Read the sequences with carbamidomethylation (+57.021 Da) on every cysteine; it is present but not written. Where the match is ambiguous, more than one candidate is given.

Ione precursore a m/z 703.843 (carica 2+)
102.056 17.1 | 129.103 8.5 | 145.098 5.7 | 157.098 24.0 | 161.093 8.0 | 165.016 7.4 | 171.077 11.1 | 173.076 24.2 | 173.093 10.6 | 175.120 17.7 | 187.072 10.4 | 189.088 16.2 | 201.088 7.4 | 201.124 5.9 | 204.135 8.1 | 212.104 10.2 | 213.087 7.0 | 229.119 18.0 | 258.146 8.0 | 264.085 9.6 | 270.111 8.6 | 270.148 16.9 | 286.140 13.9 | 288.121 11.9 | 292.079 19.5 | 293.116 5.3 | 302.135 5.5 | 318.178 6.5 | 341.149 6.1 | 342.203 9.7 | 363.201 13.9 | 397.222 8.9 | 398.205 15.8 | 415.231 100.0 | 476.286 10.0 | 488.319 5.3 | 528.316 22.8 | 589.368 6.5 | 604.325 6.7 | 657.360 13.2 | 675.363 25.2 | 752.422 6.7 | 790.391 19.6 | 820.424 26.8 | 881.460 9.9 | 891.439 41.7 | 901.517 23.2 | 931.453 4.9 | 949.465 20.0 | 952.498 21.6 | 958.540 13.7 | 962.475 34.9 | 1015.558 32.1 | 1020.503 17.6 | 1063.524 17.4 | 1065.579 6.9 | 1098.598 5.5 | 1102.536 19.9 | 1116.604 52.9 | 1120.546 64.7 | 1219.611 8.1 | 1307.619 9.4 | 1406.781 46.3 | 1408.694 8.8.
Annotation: 204.135 (y2), 318.178 (y3), 415.231 (y4), 528.316 (y5), 657.360 (y6), 820.424 (y7), 949.465 (y8), 1020.503 (y9), 1307.619 (y12), 157.098 (b2), 286.140 (b3), 397.222 (y4-H2O), 398.205 (y4-NH3), 931.453 (y8-H2O), 129.103 (a2), 258.146 (a3), 270.111 (internal GET-H2O), 288.121 (internal GET), 302.135 (internal ETA), 102.056 (Imm-E)
Putative peptide: VGETAEYELPNGK
ID confidence: high, 99%
Alternative assignments: none
Mods: none; Theoretical neutral mass: 1405.6725 Da; Intensity explained: 33%; Bonds covered: 11 of 12; Organism: Streptomyces rimosus; Stretches of unproven order: G12-K13

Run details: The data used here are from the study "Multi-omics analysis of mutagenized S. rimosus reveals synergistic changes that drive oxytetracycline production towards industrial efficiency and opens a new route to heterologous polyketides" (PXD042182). The analysed material came from Streptomyces rimosus subsp. rimosus. Recorded for this sample: material: cells. The peptides come from proteins digested with trypsin. MS/MS acquired on Q Exactive HF. Multiply charged fragments may be listed at their singly charged m/z, since the data were charge-deconvoluted.